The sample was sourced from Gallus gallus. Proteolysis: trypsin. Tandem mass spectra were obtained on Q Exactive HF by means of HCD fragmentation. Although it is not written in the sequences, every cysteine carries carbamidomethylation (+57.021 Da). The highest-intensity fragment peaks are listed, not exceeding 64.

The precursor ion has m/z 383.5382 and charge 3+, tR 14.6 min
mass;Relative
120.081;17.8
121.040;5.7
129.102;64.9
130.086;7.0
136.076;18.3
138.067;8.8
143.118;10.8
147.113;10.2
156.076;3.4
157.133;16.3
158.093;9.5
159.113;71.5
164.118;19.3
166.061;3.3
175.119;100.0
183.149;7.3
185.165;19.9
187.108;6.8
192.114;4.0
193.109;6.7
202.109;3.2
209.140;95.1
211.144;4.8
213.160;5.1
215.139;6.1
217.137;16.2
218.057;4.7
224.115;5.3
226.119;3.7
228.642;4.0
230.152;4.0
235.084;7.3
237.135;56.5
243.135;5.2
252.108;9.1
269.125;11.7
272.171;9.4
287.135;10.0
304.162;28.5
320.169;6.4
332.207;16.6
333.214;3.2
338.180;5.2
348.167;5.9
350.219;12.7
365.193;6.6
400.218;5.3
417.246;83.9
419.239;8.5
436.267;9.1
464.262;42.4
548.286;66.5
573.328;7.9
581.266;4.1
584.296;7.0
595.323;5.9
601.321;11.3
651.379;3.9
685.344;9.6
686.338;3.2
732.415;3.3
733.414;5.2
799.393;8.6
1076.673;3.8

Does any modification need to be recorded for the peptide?
No reportable modification.

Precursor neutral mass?
It comes to 1147.593 Da, via (m/z − 1.00728) × 3.

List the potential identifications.
  HVLNHMIER: 99%

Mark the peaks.
y1-NH3 at 158.093, y1 at 175.119, internal-VL-CO at 185.165, a2 at 209.140, internal-VL at 213.160, internal-IE-CO at 215.139, internal-NH-CO at 224.115, b2 at 237.135, internal-IE at 243.135, internal-NH at 252.108, y2-NH3 at 287.135, y2 at 304.162, b3-H2O at 332.207, b3 at 350.219, internal-LNH at 365.193, y3-NH3 at 400.218, y3 at 417.246, a4 at 436.267, b4 at 464.262, y4 at 548.286, a5 at 573.328, b5-NH3 at 584.296, b5 at 601.321, y5 at 685.344, y6 at 799.393

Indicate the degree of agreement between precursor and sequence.
From the calculated m/z, 383.5380, an error of +0.6 ppm follows.

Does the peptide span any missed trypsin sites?
There are none.

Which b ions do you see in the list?
b2, b3, b4 and b5.